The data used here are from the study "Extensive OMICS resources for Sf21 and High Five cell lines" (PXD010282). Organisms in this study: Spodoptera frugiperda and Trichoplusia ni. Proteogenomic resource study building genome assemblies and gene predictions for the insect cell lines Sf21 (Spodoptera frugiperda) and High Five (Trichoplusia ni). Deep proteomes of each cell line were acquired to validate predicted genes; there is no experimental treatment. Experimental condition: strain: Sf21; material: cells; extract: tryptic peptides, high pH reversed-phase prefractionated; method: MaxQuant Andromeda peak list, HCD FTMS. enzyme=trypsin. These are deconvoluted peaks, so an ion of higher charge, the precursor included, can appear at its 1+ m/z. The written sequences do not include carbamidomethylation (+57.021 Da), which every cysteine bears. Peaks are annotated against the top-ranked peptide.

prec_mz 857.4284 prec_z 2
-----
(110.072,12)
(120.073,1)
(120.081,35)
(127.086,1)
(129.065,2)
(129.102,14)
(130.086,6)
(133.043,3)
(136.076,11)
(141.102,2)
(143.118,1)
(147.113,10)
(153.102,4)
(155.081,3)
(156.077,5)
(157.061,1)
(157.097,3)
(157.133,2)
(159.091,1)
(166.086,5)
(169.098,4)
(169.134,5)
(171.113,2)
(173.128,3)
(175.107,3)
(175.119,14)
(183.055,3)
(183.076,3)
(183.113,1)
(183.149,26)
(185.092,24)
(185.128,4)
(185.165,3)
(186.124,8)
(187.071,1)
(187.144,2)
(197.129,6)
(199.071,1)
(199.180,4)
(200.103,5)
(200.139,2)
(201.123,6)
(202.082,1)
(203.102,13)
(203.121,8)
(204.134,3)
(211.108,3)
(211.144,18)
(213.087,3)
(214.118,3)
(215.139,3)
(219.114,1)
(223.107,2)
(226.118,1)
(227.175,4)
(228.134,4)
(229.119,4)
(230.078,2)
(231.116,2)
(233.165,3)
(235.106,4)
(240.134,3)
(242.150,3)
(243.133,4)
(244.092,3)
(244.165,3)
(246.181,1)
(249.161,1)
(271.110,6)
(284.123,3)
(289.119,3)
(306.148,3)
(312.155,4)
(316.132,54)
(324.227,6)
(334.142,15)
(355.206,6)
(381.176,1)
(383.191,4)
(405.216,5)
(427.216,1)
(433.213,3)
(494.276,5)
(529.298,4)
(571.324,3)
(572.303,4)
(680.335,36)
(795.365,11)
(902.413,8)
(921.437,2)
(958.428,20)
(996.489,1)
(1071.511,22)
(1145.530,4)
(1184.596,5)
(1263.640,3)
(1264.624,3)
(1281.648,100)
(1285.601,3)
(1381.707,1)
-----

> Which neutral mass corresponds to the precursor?
In daltons, 1712.842, from (m/z − 1.00728) × 2.

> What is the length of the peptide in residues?
Length: 15 residues.

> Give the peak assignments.
1281.648 [y11] | 316.132 [b3-H2O] | 680.335 [y6] | 120.081 [immonium F] | 183.149 [int. PI-CO] | 185.092 [b2-H2O] | 1071.511 [y9] | 958.428 [y8] | 211.144 [int. PI] | 334.142 [b3] | 175.119 [y1] | 203.102 [b2] | 136.076 [immonium Y] | 795.365 [y7] | 203.121 [int. MV-CO] | 197.129 [int. VP] | 324.227 [int. PIL] | 405.216 [a4] | 169.134 [int. VP-CO] | 1184.596 [y10] | 494.276 [y4] | 199.180 [int. IL-CO] | 227.175 [int. IL] | 175.107 [a2] | 1264.624 [y11-NH3] | 433.213 [b4] | 1263.640 [y11-H2O] | 306.148 [a3] | 231.116 [int. MV] | 187.071 [int. GE] | 219.114 [int. AF]

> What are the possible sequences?
#1 TTMVPILYN[Deamidated]GETAFR - 0.99

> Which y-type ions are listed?
y1, y4, y6, y7, y8, y9, y10 and y11.